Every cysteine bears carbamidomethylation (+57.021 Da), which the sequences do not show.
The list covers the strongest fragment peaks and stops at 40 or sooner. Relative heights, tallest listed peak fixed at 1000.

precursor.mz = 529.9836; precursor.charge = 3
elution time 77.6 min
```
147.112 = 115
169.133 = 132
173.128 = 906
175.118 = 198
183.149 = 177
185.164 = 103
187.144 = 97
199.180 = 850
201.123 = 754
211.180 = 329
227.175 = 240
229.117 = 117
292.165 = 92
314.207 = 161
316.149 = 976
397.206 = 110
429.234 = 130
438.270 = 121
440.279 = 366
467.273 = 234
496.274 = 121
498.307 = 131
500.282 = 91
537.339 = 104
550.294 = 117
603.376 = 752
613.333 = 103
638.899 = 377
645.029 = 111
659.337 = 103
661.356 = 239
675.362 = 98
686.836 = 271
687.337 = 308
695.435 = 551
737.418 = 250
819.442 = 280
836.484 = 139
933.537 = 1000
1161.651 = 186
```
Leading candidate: IISLDLPVAEVYKK
Estimated probability: 99%
Elemental formula: C75H126N16O21
Precursor error: +0.4 ppm
Matched intensity: 42%
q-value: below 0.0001
From protein: E3 ubiquitin-protein ligase UBR4 (UBR4, Q5T4S7)
Location: 4414-4427
Precursor neutral mass: 1586.929 Da
Stretches of unproven order: D5-L6, A9-E10, Y12-K13
Annotated peaks: 147.112 -> y1; 199.180 -> a2; 227.175 -> b2; 314.207 -> b3; 316.149 -> int(SLD); 397.206 -> int(PVAE); 429.234 -> int(ISLD); 438.270 -> y3; 467.273 -> y8^2; 496.274 -> int(PVAEV); 537.339 -> y4; 659.337 -> int(PVAEVY); 737.418 -> y6; 836.484 -> y7; 933.537 -> y8; 1161.651 -> y10

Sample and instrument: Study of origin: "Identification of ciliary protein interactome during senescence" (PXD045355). Organism: Homo sapiens. Sample details: strain: RPTEC/TERT1; material: renal proximal tubular epithelial cells; genotype: APEX2 only; extract: streptavidin enrichment of biotinylated proteins. Digestion enzyme: trypsin. The mass spectrometer used for acquisition was Q Exactive.